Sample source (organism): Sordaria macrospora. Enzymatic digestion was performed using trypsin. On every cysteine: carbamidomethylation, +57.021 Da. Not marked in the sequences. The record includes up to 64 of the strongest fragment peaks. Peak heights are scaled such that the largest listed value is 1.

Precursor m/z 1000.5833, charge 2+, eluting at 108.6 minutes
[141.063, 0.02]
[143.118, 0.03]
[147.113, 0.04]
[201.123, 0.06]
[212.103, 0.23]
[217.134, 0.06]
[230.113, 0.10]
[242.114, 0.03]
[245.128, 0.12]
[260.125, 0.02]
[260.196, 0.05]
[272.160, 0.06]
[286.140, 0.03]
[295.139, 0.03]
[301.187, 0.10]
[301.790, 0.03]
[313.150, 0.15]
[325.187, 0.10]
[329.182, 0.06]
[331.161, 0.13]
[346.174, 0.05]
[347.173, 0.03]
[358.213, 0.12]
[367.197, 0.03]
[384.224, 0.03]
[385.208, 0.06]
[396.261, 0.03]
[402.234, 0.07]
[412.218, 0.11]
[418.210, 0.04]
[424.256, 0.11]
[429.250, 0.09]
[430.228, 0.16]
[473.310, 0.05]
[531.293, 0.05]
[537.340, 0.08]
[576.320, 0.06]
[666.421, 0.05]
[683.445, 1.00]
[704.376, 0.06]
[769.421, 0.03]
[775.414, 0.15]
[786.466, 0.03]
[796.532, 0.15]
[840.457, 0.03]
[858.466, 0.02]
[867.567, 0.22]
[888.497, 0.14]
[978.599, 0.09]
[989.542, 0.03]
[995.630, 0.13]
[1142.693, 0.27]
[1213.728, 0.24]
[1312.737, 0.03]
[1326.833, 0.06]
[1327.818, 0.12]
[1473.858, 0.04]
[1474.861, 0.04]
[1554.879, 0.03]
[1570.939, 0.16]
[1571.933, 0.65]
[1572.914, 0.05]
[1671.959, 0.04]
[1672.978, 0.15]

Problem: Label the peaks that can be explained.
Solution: y_1 at 147.11; int(VT) at 201.12; b_3-H2O at 212.10; int(PF-CO) at 217.13; b_3 at 230.11; int(PF) at 245.13; y_2 at 260.20; int(TAV) at 272.16; a_4 at 301.19; int(PLN) at 325.19; b_4 at 329.18; int(TPF) at 346.17; int(AFQ) at 347.17; int(PFL) at 358.21; a_5 at 402.23; b_5-H2O at 412.22; int(AFQA) at 418.21; int(PLNV) at 424.26; int(PFLA) at 429.25; b_5 at 430.23; y_4 at 473.31; int(PLNVL) at 537.34; int(PFLAF) at 576.32; y_6-NH3 at 666.42; y_6 at 683.45; int(PFLAFQ) at 704.38; b_8-H2O at 769.42; y_7 at 796.53; b_9-H2O at 840.46; b_9 at 858.47; y_8 at 867.57; y_9-NH3 at 978.60; y_9 at 995.63; y_10 at 1142.69; y_11 at 1213.73; y_14 at 1570.94

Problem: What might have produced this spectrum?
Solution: GTAVTPFLAFQAIPLNVLK (prob. 99%)

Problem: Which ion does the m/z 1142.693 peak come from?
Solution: Peak at m/z 1142.693, assigned y_10: the last 10 residues (FQAIPLNVLK), charge 1+.

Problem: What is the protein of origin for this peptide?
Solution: FAD-binding PCMH-type domain-containing protein (SMACR_03197, A0A8S9A2G7), residues 385 to 403.

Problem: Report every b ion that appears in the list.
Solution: b3, b4, b5 and b9.